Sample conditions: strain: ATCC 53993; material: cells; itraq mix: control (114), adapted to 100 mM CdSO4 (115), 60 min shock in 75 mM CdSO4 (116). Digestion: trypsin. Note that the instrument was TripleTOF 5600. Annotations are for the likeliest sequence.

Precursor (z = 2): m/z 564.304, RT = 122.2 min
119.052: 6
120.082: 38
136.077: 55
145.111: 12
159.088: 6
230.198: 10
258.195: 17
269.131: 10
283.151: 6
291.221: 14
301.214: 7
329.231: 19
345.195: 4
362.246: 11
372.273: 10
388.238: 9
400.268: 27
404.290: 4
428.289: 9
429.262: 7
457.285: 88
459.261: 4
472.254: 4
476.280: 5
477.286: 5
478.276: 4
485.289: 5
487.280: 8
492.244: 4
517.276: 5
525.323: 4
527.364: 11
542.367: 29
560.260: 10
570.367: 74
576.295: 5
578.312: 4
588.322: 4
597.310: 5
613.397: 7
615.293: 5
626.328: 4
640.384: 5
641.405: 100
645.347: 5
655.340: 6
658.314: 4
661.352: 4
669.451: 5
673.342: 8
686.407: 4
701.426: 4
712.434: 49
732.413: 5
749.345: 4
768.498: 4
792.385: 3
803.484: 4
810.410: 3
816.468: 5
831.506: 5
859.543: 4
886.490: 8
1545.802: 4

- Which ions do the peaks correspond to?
  258.20 = b_1 | 329.23 = b_2 | 400.27 = b_3 | 457.29 = b_4 | 570.37 = b_5 | 641.41 = b_6 | 712.43 = b_7 | 230.20 = a_1 | 372.27 = a_3 | 120.08 = F immonium | 136.08 = Y immonium

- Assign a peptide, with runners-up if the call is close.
  (+144.10)-LAAGLAAFYS
Chance of being right: 99%

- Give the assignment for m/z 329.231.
  The ion at m/z 329.231 is b_2, corresponding to the first 2 residues (LA), charge 1+.